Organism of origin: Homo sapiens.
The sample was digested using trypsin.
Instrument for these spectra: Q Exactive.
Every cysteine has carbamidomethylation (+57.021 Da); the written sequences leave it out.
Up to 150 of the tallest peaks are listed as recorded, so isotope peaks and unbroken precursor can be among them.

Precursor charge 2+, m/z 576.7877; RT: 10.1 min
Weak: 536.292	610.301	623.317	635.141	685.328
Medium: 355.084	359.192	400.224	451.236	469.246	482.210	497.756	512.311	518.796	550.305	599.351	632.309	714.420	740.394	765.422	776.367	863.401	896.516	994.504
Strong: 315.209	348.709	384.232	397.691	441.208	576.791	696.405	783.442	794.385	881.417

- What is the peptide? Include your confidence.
  SALSPSKS[Phospho]PAK
ID confidence: near certain

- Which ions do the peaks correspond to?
  y3	315.209
y7-H3PO4(2+)	348.709
b4	359.192
y4-H3PO4	384.232
y7(2+)	397.691
internal-SPSK	400.224
y8(2+)	441.208
y4	482.210
y9(2+)	497.756
y5-H3PO4	512.311
parent(2+)	576.791
y6-H3PO4	599.351
y5	610.301
y7-H3PO4	696.405
b8-H3PO4	740.394
y7-H2O	776.367
y8-H3PO4	783.442
y7	794.385
y8-H2O	863.401
y8	881.417
y9-H3PO4	896.516
y9	994.504